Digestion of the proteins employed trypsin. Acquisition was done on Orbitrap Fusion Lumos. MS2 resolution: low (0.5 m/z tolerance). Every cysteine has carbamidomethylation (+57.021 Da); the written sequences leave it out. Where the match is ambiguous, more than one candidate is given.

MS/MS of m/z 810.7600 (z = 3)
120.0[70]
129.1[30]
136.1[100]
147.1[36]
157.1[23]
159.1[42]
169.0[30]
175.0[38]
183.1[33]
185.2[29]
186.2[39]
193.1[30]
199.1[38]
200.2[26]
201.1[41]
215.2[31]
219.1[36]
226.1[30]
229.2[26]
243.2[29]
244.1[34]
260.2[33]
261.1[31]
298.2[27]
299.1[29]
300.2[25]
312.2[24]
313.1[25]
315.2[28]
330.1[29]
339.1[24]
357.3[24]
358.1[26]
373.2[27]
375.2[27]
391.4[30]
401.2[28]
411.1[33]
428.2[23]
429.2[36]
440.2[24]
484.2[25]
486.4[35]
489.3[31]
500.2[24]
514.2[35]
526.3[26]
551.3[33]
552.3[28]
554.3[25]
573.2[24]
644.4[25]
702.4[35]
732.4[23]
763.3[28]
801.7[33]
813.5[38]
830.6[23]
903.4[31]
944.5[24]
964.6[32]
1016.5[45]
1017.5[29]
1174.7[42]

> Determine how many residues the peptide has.
23 residues long.

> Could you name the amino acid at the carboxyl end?
Lysine, symbol K.

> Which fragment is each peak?
147.1 [y1]; 260.2 [y2]; 373.2 [y3]; 486.4 [y4]; 702.4 [y6]; 830.6 [y7]; 1016.5 [y8]; 219.1 [b2]; 489.3 [b5]; 732.4 [b8]; 944.5 [b10]; 129.1 [y1-H2O]; 201.1 [b2-H2O]; 401.2 [b4-NH3]; 120.0 [imm(F)]; 159.1 [imm(W)]; 1017.5 [y8 isotope]

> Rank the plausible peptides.
AFAQAGADIVDGNAIWQSEIILK
Estimated probability: 99%
Also possible: n/a

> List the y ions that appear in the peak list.
y1, y2, y3, y4, y6, y7 and y8.

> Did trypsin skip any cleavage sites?
Missed cleavages: none.